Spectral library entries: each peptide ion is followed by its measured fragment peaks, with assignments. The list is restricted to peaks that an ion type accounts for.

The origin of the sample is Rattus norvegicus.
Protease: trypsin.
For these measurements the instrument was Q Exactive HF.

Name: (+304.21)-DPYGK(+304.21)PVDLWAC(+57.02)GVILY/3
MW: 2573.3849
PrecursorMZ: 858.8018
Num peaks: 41
136.076 5 imm Y
159.092 19 imm W
182.081 4 y1
199.180 7 int IL-CO
218.059 4 int C(+57.02)G
227.175 5 int IL
232.075 2 int AC(+57.02)
270.181 2 int GVI
289.097 3 int AC(+57.02)G
295.165 9 y2
305.215 2 cleaved tag
312.156 11 int PVD
317.128 8 int C(+57.02)GV
420.241 29 b1
425.239 3 int PVDL
517.294 3 b2
611.319 2 int PVDLW
680.358 5 b3
682.356 2 int PVDLWA
737.379 3 b4
750.448 6 int PYGK(+304.21)
946.569 2 int PYGK(+304.21)PV
1141.685 5 a5
1169.681 94 b5
1337.807 3 a7
1365.803 17 b7
1480.830 79 b8
1565.919 4 a9
1593.913 100 b9
1751.998 17 a10
1761.983 2 b10-H2O
1779.993 43 b10
1823.037 2 a11
1833.021 3 b11-H2O
1851.029 39 b11
1983.066 6 a12
2011.061 14 b12
2040.092 3 y15-H2O
2068.082 44 b13
2139.157 9 a14
2167.150 13 b14
Probability: 0.85
Competing matches: (+304.21)-DPYGK(+304.21)PVDIWAC(+57.02)GVILY (0.15)

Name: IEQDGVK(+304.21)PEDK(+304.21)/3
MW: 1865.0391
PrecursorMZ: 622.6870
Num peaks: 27
199.108 3 int PE-CO
215.139 15 a2
227.103 2 int PE
240.098 7 int EQ-H2O
243.134 12 b2
244.093 6 int QD
258.109 3 int EQ
272.124 2 int DGV
301.115 4 int QDG
305.215 24 cleaved tag
371.193 2 b3
451.320 17 y1
486.220 2 b4
530.362 2 int K(+304.21)P
566.347 14 y2
589.400 13 int GVK(+304.21)
677.379 3 y3-H2O
695.390 10 y3
704.427 14 int DGVK(+304.21)
774.434 5 y4-H2O
792.443 100 y4
1074.613 2 b7
1224.745 31 y5
1323.816 3 y6
1380.836 14 y7
1495.862 11 y8
1623.923 4 y9
Probability: 0.99

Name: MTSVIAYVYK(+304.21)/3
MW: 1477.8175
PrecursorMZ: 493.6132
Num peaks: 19
136.076 100 imm Y
205.101 3 a2
233.096 4 b2
270.145 5 int TSV-H2O
282.182 3 int SVI-H2O
288.155 3 int TSV
300.192 4 int SVI
302.118 6 b3-H2O
305.215 14 cleaved tag
371.230 3 int SVIA
401.186 6 b4-H2O
401.238 3 int TSVI
419.196 4 b4
451.320 91 y1
532.281 3 b5
585.308 5 b6-H2O
603.317 4 b6
614.384 69 y2
713.455 12 y3
Probability: 0.99

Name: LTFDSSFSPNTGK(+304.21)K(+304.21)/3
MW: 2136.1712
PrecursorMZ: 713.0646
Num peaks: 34
120.081 41 imm F
187.144 14 a2
197.128 6 b2-H2O
203.066 2 int DS
207.113 2 int SF-CO
215.139 11 b2
221.129 9 int TF-CO
235.108 5 int SF
249.123 5 int TF
263.103 8 int FD
305.215 4 cleaved tag
332.124 3 int FDS-H2O
344.197 4 b3-H2O
350.135 4 int FDS
364.150 8 int TFD
451.320 12 y1
477.235 3 b4
617.892 3 y6-H2O 2+
802.475 3 int PNTGK(+304.21)
883.622 3 y2
940.644 14 y3
1041.692 14 y4
1155.736 11 y5
1235.762 4 y6-NH3
1252.788 100 y6
1322.797 3 y7-NH3
1339.820 48 y7
1468.874 2 y8-H2O
1486.889 19 y8
1573.921 15 y9
1660.952 15 y10
1757.965 3 y11-H2O
1775.980 11 y11
1923.048 6 y12
Probability: 0.99

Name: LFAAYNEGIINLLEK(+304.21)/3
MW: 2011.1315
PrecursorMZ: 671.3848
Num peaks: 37
120.081 28 imm F
136.076 10 imm Y
200.139 13 int IN-CO
228.134 18 int IN
233.165 23 a2
244.093 5 int NE
261.160 18 b2
278.114 3 int YN
290.150 3 int FAA
301.114 6 int NEG
305.215 7 cleaved tag
332.197 12 b3
341.219 6 int IIN
403.234 5 b4
414.199 5 int NEGI
451.320 58 y1
464.178 3 int YNEG
538.302 2 a5
562.353 19 y2-H2O
566.298 3 b5
580.363 100 y2
663.315 3 b6-NH3
680.343 3 b6
693.447 52 y3
792.354 3 b7-NH3
806.531 10 y4
809.383 6 b7
838.410 3 a8
849.379 12 b8-NH3
866.405 17 b8
920.575 11 y5
951.495 4 a9
962.463 11 b9-NH3
979.489 14 b9
1033.659 4 y6
1092.572 4 b10
1206.615 4 b11
Probability: 0.99

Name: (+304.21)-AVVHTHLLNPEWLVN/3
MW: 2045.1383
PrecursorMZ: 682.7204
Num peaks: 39
110.071 10 imm H
159.092 40 imm W
185.165 4 int LV-CO
199.108 2 int PE-CO
212.103 1 int NP
213.160 2 int LV
215.103 3 y2-NH3
227.103 6 int PE
232.129 8 y2
272.176 3 int WL-CO
300.171 2 int WL
305.215 3 cleaved tag
376.252 2 b1
413.182 4 int PEW
475.320 3 b2
478.278 1 int HLLN
574.392 6 b3
711.448 8 b4
749.429 2 b11-H2O 2+
794.486 4 b5-H2O
812.496 10 b5
921.559 9 a6
931.544 7 b6-H2O
949.554 25 b6
1034.644 10 a7
1044.628 2 b7-H2O
1062.639 31 b7
1157.713 2 b8-H2O
1175.723 27 b8
1261.770 11 a9
1271.751 6 b9-H2O
1289.765 100 b9
1386.819 9 b10
1487.866 15 a11
1498.837 10 b11-NH3
1515.861 74 b11
1673.945 10 a12
1701.939 10 b12
1815.024 2 b13
Probability: 0.99